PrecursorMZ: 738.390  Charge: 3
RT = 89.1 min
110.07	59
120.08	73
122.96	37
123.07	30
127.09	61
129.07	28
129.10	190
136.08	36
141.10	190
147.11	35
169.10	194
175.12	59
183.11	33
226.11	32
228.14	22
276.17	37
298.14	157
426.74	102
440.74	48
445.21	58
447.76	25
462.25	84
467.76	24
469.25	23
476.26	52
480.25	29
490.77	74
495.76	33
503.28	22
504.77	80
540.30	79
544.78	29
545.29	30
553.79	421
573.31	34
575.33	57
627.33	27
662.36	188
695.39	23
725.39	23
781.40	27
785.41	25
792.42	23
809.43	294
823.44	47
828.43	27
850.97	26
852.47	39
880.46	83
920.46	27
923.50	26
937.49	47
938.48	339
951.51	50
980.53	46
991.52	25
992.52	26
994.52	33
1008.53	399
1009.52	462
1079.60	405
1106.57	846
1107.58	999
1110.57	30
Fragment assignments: y1 at 175.12 | y2 at 276.17 | y3 at 462.25 | y4 at 575.33 | y5 at 662.36 | y6 at 809.43 | y7 at 938.48 | y8 at 1009.52 | y9 at 1106.57 | y9++ at 553.79 | y15++ at 823.44 | y17++ at 937.49 | b2 at 129.07 | b9 at 781.40 | b10 at 880.46 | b10++ at 440.74 | b11 at 951.51 | b12 at 1008.53 | b12++ at 504.77 | b13 at 1107.58 | y3-NH3 at 445.21 | y7-H2O at 920.46 | y9-H2O++ at 544.78 | b12-H2O++ at 495.76 | b13-H2O++ at 545.29 | a12 at 980.53 | a13 at 1079.60 | PA-CO internal at 141.10 | PA internal at 169.10 | GVA internal at 228.14 | PAE internal at 298.14 | immonium F at 120.08
Likeliest peptide: AGGPGLDRGVAGVPAEFSIWTR
Posterior probability: 99%
PTMs: none
Chemical formula: C99H153N29O29
Calculated mass: 2212.1389 Da
From protein: Filamin-C isoform X1 (FLNC, A0ABM5GLI9)
Residues: 2323-2344
Order not shown by the fragments: A1-G2, G3-G5, L6-D7, R8-G9

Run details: The study's record names Anolis carolinensis and Pogona vitticeps. The sample: material: back skin. Protein cleavage by trypsin. The fragmentation method was HCD, and the measurements were made on Orbitrap Exploris 480.